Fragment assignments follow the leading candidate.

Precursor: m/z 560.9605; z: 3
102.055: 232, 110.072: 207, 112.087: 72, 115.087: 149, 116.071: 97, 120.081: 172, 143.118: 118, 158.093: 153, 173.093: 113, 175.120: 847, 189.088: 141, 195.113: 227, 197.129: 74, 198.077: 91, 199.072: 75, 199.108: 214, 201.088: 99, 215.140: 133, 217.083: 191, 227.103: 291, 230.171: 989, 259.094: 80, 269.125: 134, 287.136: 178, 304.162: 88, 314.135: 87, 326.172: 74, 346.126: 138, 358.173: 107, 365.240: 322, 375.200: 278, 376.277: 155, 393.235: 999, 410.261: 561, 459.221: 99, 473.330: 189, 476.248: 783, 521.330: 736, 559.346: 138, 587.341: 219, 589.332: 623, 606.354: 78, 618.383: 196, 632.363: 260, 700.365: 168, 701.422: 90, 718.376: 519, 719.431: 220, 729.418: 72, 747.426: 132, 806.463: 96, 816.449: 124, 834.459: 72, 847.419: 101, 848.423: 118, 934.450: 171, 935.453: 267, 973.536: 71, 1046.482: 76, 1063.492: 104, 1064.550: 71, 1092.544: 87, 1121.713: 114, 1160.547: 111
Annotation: whole tag (230.171), y1 (175.120), y4 (476.248), b2 (521.330), y5 (589.332), y6 (718.376), int. PE (227.103), y3 (375.200), E immonium (102.055), a4 (719.431), int. PE-CO (199.108), b3 (618.383), int. ES (217.083), y2-NH3 (287.136), y8 (934.450), y6-H2O (700.365), y1-NH3 (158.093), int. ES-CO (189.088), int. ESE (346.126), int. LT (215.140), b4 (747.426), b5-H2O (816.449), int. TA (173.093), y10 (1160.547), y3-NH3 (358.173), y9 (1063.492), y7 (847.419), y4-NH3 (459.221), int. AE (201.088), a5 (806.463), y2 (304.162), int. PES (314.135), b7 (1092.544), int. EE (259.094), int. ES-H2O (199.072), int. LT-H2O (197.129), b4-H2O (729.418), b5 (834.459), R-NH3 immonium (112.087), a7 (1064.550)
Proposed peptide: YK(tmt)PESEELTAER (confident)
PTMs: a TMT 6/10/11-plex tag on K2 | Formula: C70[13C]4H118N17[15N]O26 | Explained intensity: 65% | Backbone bonds with an ion: 10 of 11 | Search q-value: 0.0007 | Species: Homo sapiens | Order not fixed by the main ion series: Y1-K2

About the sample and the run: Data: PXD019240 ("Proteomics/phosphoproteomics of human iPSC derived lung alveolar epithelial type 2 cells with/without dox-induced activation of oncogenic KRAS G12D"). The sample was sourced from Homo sapiens. Sample details: strain: iPSC line with NKX2-1 GFP and SFTPC tdTomato reporters; material: iPSC-derived alveolar epithelial type 2 cells; genotype: doxycycline-inducible KRAS G12D in AAVS1; extract: whole proteome; tmt mix: doxycycline vs vehicle. The digest was prepared with trypsin. The peptides were measured on Q Exactive HF-X. Fragment peaks have been charge-reduced to 1+ wherever their charge could be determined.